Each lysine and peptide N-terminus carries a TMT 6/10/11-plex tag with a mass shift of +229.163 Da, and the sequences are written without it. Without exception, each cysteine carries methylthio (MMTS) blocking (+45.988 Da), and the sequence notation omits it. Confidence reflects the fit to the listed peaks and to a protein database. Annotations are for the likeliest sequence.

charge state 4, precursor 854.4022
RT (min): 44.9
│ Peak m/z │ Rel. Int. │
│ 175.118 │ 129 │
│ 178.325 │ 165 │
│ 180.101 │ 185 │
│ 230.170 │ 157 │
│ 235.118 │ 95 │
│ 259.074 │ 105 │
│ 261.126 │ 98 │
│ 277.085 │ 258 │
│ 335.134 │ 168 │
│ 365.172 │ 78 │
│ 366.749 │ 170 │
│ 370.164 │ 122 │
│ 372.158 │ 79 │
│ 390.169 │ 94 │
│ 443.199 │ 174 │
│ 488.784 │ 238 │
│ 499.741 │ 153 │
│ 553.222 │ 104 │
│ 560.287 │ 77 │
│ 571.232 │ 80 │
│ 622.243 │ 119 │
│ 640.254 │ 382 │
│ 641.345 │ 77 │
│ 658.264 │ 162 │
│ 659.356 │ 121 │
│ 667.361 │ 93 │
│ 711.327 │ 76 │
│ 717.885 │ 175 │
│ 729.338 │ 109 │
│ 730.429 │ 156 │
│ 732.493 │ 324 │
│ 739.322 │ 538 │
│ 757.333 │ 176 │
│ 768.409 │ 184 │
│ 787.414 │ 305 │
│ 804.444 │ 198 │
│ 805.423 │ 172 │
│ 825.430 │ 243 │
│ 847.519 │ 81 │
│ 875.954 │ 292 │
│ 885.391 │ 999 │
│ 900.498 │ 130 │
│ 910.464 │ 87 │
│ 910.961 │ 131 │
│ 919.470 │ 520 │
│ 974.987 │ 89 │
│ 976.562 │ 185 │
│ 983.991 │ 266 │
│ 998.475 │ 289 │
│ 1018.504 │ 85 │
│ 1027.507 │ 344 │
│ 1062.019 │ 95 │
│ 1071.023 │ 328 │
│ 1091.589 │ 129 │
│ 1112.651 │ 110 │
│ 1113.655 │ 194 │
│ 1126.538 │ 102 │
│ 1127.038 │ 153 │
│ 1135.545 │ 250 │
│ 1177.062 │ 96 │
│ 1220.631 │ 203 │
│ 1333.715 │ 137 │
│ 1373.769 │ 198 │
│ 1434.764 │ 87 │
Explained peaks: 175.118 -> y1 +R, 732.493 -> y4 +TKV, 366.749 -> y4++, 847.519 -> y5 +D, 976.562 -> y6 +E, 488.784 -> y6++, 1091.589 -> y7 +D, 1220.631 -> y8 +E, 1333.715 -> y9 +I, 667.361 -> y9++, 1434.764 -> y10 +T, 717.885 -> y10++, 768.409 -> y11++ +T, 825.430 -> y12++ +N, 875.954 -> y13++ +T, 919.470 -> y14++ +S, 983.991 -> y15++ +E, 1027.507 -> y16++ +S, 1071.023 -> y17++ +S, 1135.545 -> y18++ +E, 571.232 -> b3 +S[Phospho]SS, 658.264 -> b4 +S, 757.333 -> b5 +V, 885.391 -> b6 +Q, 998.475 -> b7 +L, 910.464 -> y14-H2O++, 910.961 -> y14-NH3++, 974.987 -> y15-H2O++, 1018.504 -> y16-H2O++, 1062.019 -> y17-H2O++, 1126.538 -> y18-H2O++, 1127.038 -> y18-NH3++, 553.222 -> b3-H2O, 560.287 -> b4-H3PO4, 640.254 -> b4-H2O, 659.356 -> b5-H3PO4, 739.322 -> b5-H2O, 787.414 -> b6-H3PO4, 900.498 -> b7-H3PO4, 729.338 -> a5, 259.074 -> int(M[Oxidation]E-H2O), 261.126 -> int(LM[Oxidation]), 277.085 -> int(M[Oxidation]E), 372.158 -> int(LM[Oxidation]E-H2O), 390.169 -> int(LM[Oxidation]E), 230.170 -> tag ion
Match: S[Phospho]SSSVQLM[Oxidation]ESSESTNTTIEDEDTKVR
Assignment confidence: uncertain, 55%
Also possible: SS[Phospho]SSVQLM[Oxidation]ESSESTNTTIEDEDTKVR (uncertain, 40%)
Positional isomers that this scan does not fully resolve.

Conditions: The sample material stems from Mus musculus. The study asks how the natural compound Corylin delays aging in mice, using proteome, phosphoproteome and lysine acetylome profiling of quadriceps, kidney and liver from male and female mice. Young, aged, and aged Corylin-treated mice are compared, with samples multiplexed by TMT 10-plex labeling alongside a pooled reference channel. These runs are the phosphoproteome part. Sample conditions: strain: C57BL/6J; material: quadriceps muscle; extract: TiO2 phosphopeptide enrichment (acetyl-lysine flow-through); sex: male; mixed groups: young, aged, aged + Corylin, pooled reference. Proteolytic enzyme: trypsin. Instrument: Orbitrap Fusion Lumos.